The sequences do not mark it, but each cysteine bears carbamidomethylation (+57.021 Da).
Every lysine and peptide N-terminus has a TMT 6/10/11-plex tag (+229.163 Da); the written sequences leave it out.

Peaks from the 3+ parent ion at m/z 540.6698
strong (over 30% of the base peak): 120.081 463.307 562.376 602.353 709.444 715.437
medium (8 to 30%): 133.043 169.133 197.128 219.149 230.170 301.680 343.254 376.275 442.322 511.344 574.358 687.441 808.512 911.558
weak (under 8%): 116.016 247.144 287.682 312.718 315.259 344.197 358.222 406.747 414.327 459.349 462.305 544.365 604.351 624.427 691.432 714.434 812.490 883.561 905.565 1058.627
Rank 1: LVCLPVFVSK, 99%
PTMs: only the fixed ones
Formula: C71[13C]8H132N14[15N]2O17S
Theoretical neutral mass: 1618.9886 Da
Share of listed intensity explained: 90%
Backbone bonds with an ion: 9 of 9
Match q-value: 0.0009
Peptide ends: one end was not made by the enzyme
Fragment matches:
120.081  imm F
133.043  imm C(cam)
169.133  internal-PV-CO
197.128  internal-PV
219.149  internal-VF-CO
230.170  tag ion
247.144  internal-VF
315.259  a1
343.254  b1
344.197  internal-PVF
376.275  y1
414.327  a2
442.322  b2
463.307  y2
544.365  y3-H2O
562.376  y3
574.358  a3
602.353  b3
687.441  a4
691.432  y4-H2O
709.444  y4
715.437  b4
808.512  y5
812.490  b5
883.561  a6
905.565  y6
911.558  b6
1058.627  b7

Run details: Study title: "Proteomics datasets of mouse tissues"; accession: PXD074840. The sample comes from Mus musculus. Experimental condition: strain: C57BL/6N; sex: male and female mixed in TMT set. Protein cleavage by trypsin. Instrument used: Orbitrap Exploris 240. Fragmentation used: HCD.